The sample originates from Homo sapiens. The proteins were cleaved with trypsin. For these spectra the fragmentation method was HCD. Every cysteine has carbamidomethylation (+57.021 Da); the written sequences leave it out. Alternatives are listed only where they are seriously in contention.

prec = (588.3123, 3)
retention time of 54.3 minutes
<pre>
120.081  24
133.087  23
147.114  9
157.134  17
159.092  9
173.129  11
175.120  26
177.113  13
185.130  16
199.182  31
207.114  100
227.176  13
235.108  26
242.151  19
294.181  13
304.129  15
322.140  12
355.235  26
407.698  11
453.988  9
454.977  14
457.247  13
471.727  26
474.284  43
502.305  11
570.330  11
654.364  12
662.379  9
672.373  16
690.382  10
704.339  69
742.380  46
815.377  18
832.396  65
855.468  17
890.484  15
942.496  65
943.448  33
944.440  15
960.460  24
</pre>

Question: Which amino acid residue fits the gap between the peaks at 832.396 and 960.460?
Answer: The gap comes to 128.064. The residue that fits is glutamine (Q), residue mass 128.059.

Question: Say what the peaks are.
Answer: 175.120 (y1 +R), 474.284 (y3 +WL), 704.339 (y5 +N[Deamidated]D), 832.396 (y6 +Q), 960.460 (y7 +Q), 227.176 (b2 +LL), 355.235 (b3 +Q), 502.305 (b4 +F), 690.382 (b6 +ST), 815.377 (y6-NH3), 407.698 (y6-H2O 2+), 471.727 (y7-H2O 2+), 672.373 (b6-H2O), 199.182 (a2), 207.114 (int. FS-CO), 235.108 (int. FS), 242.151 (int. LQ), 120.081 (Imm-F), 159.092 (Imm-W)

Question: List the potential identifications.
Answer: LLQFSTIQQN[Deamidated]DWLR - almost certain, 99%